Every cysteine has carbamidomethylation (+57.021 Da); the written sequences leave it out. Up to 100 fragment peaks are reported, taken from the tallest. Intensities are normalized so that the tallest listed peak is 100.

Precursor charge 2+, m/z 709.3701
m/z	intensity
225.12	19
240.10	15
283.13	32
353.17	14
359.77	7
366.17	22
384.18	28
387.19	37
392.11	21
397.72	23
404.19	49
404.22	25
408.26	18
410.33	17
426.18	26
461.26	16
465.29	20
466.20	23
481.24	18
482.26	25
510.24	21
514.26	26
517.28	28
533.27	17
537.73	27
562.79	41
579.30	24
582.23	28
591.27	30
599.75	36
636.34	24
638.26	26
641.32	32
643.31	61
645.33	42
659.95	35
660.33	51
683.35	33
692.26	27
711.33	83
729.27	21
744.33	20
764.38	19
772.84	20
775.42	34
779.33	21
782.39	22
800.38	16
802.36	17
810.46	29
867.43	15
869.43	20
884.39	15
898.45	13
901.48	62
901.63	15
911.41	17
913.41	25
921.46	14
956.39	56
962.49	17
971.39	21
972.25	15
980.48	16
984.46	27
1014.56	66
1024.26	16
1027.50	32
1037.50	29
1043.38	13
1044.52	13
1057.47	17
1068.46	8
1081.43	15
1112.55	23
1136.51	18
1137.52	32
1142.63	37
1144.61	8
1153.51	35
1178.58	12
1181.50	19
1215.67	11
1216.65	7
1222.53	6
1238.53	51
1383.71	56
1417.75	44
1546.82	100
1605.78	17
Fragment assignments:
y3-NH3: 387.19
b3: 404.19
y3: 404.22
y4-H2O: 514.26
b4: 517.28
y5-NH3: 643.31
b5: 645.33
y5: 660.33
y7: 901.48
y8: 1014.56
y9: 1142.63
precursor: 1417.75
Top candidate: FQQLQLQQQEK (99%)
Formula: C62H100N18O20
Theoretical neutral mass: 1416.7361 Da
Mass error: -7.4 ppm
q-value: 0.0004
Protein: Microtubule-actin cross-linking factor 1, isoforms 1/2/3/4 (Macf1, Q9QXZ0)
Residues: 4164-4174
Precursor neutral mass: 1416.726 Da
Order not fixed by the main ion series: F1-Q2, Q9-K11

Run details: In terms of species, the sample is from Mus musculus. Sample conditions: material: sperm from caudal epididymis; time: 8 weeks old; multiplexed genotypes: Tmem232 knockout and wild type. The proteins were cleaved with trypsin. Spectra were acquired on timsTOF Pro. Multiply charged fragments may be listed at their singly charged m/z, since the data were charge-deconvoluted.